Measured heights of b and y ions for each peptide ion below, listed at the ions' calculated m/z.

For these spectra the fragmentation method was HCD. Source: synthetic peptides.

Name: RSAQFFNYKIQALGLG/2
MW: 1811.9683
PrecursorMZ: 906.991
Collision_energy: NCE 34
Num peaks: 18
189.123 86 y(2)
246.145 66 y(3)
315.178 73 b(3)
359.229 71 y(4)
443.236 293 b(4)
507.743 79 b(8)²⁺
590.305 297 b(5)
628.333 401 b(10)²⁺
692.362 296 b(11)²⁺
727.881 150 b(12)²⁺
737.373 343 b(6)
784.423 65 b(13)²⁺
851.416 742 b(7)
1014.479 999 b(8)
1142.574 574 b(9)
1255.658 303 b(10)
1383.717 151 b(11)
1454.754 65 b(12)

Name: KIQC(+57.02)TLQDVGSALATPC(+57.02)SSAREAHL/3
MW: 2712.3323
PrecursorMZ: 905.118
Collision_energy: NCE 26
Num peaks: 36
242.186 35 b(2)
269.161 260 y(2)
340.198 49 y(3)
370.245 62 b(3)
494.250 112 b(8)²⁺
543.784 173 b(9)²⁺
564.267 722 y(10)²⁺
572.295 147 b(10)²⁺
614.791 338 y(11)²⁺
615.811 114 b(11)²⁺
650.309 143 y(12)²⁺
651.330 219 b(12)²⁺
706.851 66 y(13)²⁺
707.872 157 b(13)²⁺
743.390 132 b(14)²⁺
744.407 114 b(6)
783.411 65 y(7)
793.914 210 b(15)²⁺
814.396 113 y(16)²⁺
863.931 94 y(17)²⁺
870.443 62 y(8)
872.466 135 b(7)
921.444 74 y(18)²⁺
985.473 56 y(19)²⁺
987.493 178 b(8)
1086.561 124 b(9)
1092.539 67 y(21)²⁺
1127.526 999 y(10)
1172.555 57 y(22)²⁺
1187.578 59 b(22)²⁺
1223.097 125 b(23)²⁺
1228.574 245 y(11)
1236.584 70 y(23)²⁺
1293.126 58 y(24)²⁺
1299.611 176 y(12)
1301.652 86 b(12)

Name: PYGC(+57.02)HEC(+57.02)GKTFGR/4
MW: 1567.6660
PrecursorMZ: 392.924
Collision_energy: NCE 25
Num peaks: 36
175.119 54 y(1)
190.108 34 y(3)²⁺
232.140 209 y(2)
240.632 56 y(4)²⁺
261.123 50 b(2)
304.679 23 y(5)²⁺
308.121 73 b(5)²⁺
318.145 16 b(3)
333.190 25 y(6)²⁺
363.813 18 b(9)³⁺
364.507 59 y(9)³⁺
372.642 40 b(6)²⁺
379.209 449 y(3)
397.495 50 b(10)³⁺
413.205 152 y(7)²⁺
417.850 88 y(10)³⁺
436.857 469 y(11)³⁺
446.518 7 b(11)³⁺
452.657 17 b(7)²⁺
477.727 102 y(8)²⁺
478.175 11 b(4)
480.257 381 y(4)
481.168 37 b(8)²⁺
491.212 999 y(12)³⁺
545.216 144 b(9)²⁺
546.256 267 y(9)²⁺
595.740 11 b(10)²⁺
608.352 25 y(5)
615.234 32 b(5)
626.271 93 y(10)²⁺
654.782 254 y(11)²⁺
665.373 54 y(6)
744.277 20 b(6)
825.404 23 y(7)
954.446 24 y(8)
961.329 15 b(8)

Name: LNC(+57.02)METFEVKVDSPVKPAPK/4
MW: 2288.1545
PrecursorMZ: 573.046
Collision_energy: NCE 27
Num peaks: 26
147.113 89 y(1)
228.134 370 b(2)
244.166 112 y(2)
368.739 61 y(7)²⁺
388.165 118 b(3)
412.255 336 y(4)
422.259 62 y(12)³⁺
465.273 45 y(13)³⁺
514.296 61 y(14)³⁺
519.303 33 y(10)²⁺
547.979 176 y(15)³⁺
583.351 45 y(11)²⁺
590.993 348 y(16)³⁺
632.885 107 y(12)²⁺
634.673 432 y(17)³⁺
682.673 305 b(18)³⁺
688.016 999 y(18)³⁺
697.406 119 y(13)²⁺
726.031 331 y(19)³⁺
736.472 81 y(7)
770.940 182 y(14)²⁺
821.464 230 y(15)²⁺
823.504 41 y(8)
885.985 383 y(16)²⁺
938.531 46 y(9)
951.506 247 y(17)²⁺

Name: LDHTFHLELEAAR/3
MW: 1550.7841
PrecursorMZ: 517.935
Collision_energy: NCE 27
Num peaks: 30
175.119 47 y(1)
229.118 51 b(2)
246.156 22 y(2)
280.164 18 y(5)²⁺
317.193 130 y(3)
366.177 96 b(3)
376.180 239 b(6)²⁺
401.227 54 y(7)²⁺
432.722 141 b(7)²⁺
446.236 249 y(4)
467.225 26 b(4)
469.756 209 y(8)²⁺
497.243 274 b(8)²⁺
543.291 88 y(9)²⁺
553.785 59 b(9)²⁺
559.320 496 y(5)
593.814 472 y(10)²⁺
614.293 19 b(5)
618.306 36 b(10)²⁺
653.825 61 b(11)²⁺
662.344 326 y(11)²⁺
688.362 548 y(6)
719.857 999 y(12)²⁺
751.352 175 b(6)
801.446 241 y(7)
864.436 14 b(7)
938.505 67 y(8)
993.479 13 b(8)
1085.574 48 y(9)
1186.621 34 y(10)

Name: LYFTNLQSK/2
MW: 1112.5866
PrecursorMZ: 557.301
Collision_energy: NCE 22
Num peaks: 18
147.113 17 y(1)
234.145 66 y(2)
277.155 708 b(2)
345.693 1 y(6)²⁺
362.203 47 y(3)
419.227 160 y(7)²⁺
424.223 70 b(3)
475.287 40 y(4)
500.759 74 y(8)²⁺
525.271 22 b(4)
589.330 93 y(5)
639.314 9 b(5)
690.378 252 y(6)
752.398 10 b(6)
837.446 999 y(7)
880.456 9 b(7)
967.488 3 b(8)
1000.510 106 y(8)

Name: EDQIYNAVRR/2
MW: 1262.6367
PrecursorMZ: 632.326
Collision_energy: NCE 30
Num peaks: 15
175.119 198 y(1)
245.077 15 b(2)
331.220 4 y(2)
373.135 158 b(3)
389.720 26 y(6)²⁺
430.288 7 y(3)
446.262 32 y(7)²⁺
486.219 43 b(4)
510.291 999 y(8)²⁺
567.804 186 y(9)²⁺
649.283 6 b(5)
778.432 68 y(6)
834.363 7 b(7)
891.516 16 y(7)
1089.532 99 b(9)

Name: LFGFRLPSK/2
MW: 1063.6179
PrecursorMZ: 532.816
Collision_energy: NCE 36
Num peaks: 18
147.113 107 y(1)
234.145 45 y(2)
261.160 85 b(2)
311.179 8 b(5)²⁺
318.181 26 b(3)
331.198 155 y(3)
367.721 2 b(6)²⁺
374.229 3 y(6)²⁺
402.740 38 y(7)²⁺
444.282 41 y(4)
476.274 177 y(8)²⁺
600.383 47 y(5)
621.351 144 b(5)
734.435 43 b(6)
747.451 72 y(6)
804.473 999 y(7)
918.520 37 b(8)
951.541 446 y(8)

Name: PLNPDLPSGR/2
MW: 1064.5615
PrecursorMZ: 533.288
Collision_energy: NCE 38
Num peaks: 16
175.119 83 y(1)
211.144 608 b(2)
232.140 22 y(2)
319.172 36 y(3)
325.187 348 b(3)
371.198 135 y(7)²⁺
416.225 410 y(4)
422.240 6 b(4)
428.220 14 y(8)²⁺
529.309 999 y(5)
537.267 19 b(5)
644.336 131 y(6)
650.351 5 b(6)
741.389 746 y(7)
855.432 412 y(8)
968.516 118 y(9)

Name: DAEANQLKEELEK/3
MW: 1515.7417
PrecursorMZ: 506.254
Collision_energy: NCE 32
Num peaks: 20
147.113 330 y(1)
187.071 699 b(2)
276.155 174 y(2)
316.114 90 b(3)
388.213 47 y(6)²⁺
389.239 143 y(3)
444.755 48 y(7)²⁺
508.785 76 y(8)²⁺
518.282 113 y(4)
565.806 370 y(9)²⁺
601.325 999 y(10)²⁺
647.325 263 y(5)
665.846 884 y(11)²⁺
701.365 77 y(12)²⁺
775.420 259 y(6)
888.504 191 y(7)
1016.562 51 y(8)
1128.517 3 b(10)
1130.605 35 y(9)
1201.642 6 y(10)

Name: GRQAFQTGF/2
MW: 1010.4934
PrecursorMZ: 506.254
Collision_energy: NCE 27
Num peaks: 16
166.086 731 y(1)
214.130 36 b(2)
223.108 649 y(2)
280.651 40 b(5)²⁺
324.155 330 y(3)
342.188 21 b(3)
344.680 42 b(6)²⁺
395.204 117 b(7)²⁺
413.226 185 b(4)
423.714 62 b(8)²⁺
452.214 62 y(4)
560.294 453 b(5)
599.282 14 y(5)
688.353 999 b(6)
789.400 567 b(7)
846.422 447 b(8)

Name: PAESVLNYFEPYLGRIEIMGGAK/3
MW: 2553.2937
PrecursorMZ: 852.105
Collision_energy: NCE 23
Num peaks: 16
147.113 119 y(1)
169.097 283 b(2)
298.140 350 b(3)
385.172 142 b(4)
484.240 348 b(5)
597.324 250 b(6)
702.887 354 y(13)²⁺
767.408 210 y(14)²⁺
840.943 393 y(15)²⁺
874.430 95 b(8)
922.474 412 y(16)²⁺
979.496 719 y(17)²⁺
1036.038 999 y(18)²⁺
1085.572 202 y(19)²⁺
1129.088 285 y(20)²⁺
1193.609 210 y(21)²⁺

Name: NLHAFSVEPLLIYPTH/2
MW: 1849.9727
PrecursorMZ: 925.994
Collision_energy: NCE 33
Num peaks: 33
156.077 743 y(1)
228.134 12 b(2)
257.124 205 y(2)
354.177 999 y(3)
365.193 603 b(3)
436.230 363 b(4)
449.725 13 b(8)²⁺
498.251 91 b(9)²⁺
517.241 460 y(4)
554.793 38 b(10)²⁺
583.299 155 b(5)
611.335 28 b(11)²⁺
630.325 66 y(5)
667.877 8 b(12)²⁺
670.331 76 b(6)
743.409 32 y(6)
769.399 57 b(7)
812.430 33 y(14)²⁺
856.493 6 y(7)
868.972 4 y(15)²⁺
898.442 214 b(8)
953.545 91 y(8)
995.495 18 b(9)
1082.588 23 y(9)
1108.579 91 b(10)
1181.656 15 y(10)
1221.663 74 b(11)
1268.688 48 y(11)
1334.747 56 b(12)
1415.757 52 y(12)
1486.794 45 y(13)
1497.810 27 b(13)
1623.853 7 y(14)